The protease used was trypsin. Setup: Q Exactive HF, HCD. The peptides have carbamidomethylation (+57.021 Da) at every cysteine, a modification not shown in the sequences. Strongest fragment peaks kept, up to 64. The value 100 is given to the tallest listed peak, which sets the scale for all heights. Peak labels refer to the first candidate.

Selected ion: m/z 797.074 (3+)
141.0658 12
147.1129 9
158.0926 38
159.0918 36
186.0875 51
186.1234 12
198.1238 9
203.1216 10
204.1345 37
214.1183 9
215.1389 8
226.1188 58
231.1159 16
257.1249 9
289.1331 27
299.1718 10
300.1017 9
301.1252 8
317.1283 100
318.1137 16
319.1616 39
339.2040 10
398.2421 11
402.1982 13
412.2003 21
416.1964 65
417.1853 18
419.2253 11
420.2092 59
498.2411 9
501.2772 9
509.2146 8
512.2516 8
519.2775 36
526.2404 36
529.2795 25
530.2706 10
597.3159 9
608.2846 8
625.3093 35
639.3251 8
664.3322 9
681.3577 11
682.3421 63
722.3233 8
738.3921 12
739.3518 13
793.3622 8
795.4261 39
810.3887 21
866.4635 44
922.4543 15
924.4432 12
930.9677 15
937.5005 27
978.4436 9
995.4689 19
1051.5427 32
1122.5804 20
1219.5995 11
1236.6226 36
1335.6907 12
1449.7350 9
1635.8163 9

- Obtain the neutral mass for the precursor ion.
  2388.200 Da, which is the difference m/z − 1.00728 multiplied by 3.

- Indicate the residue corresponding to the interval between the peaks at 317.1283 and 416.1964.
  Spacing 99.0681 -> valine (V), residue mass 99.0684.

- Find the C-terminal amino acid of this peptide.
  Lysine, written K.

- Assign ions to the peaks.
  147.1129  y1
204.1345  y2
319.1616  y3
420.2092  y4
519.2775  y5
682.3421  y6
795.4261  y7
866.4635  y8
937.5005  y9
1051.5427  y10
1122.5804  y11
1236.6226  y12
1335.6907  y13
1449.7350  y14
1635.8163  y15
930.9677  y17 2+
186.0875  b2
317.1283  b3
416.1964  b4
529.2795  b5
186.1234  y2-H2O
402.1982  y4-H2O
664.3322  y6-H2O
1219.5995  y12-NH3
300.1017  b3-NH3
512.2516  b5-NH3
922.4543  b8-H2O
158.0926  a2
289.1331  a3
198.1238  internal PQ-CO
203.1216  internal MV-CO
214.1183  internal NV
226.1188  internal PQ
231.1159  internal MV
257.1249  internal ANA
339.2040  internal LPQ
412.2003  internal PQW
526.2404  internal PQWN
625.3093  internal PQWNV
739.3518  internal PQWNVN
159.0918  W immonium

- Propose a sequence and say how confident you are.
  {"NAMVLPQWNVNANAALYVTN[Deamidated]GK": 0.99}

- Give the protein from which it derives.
  12S seed storage protein CRB (CRB, P15456), residues 326 to 347.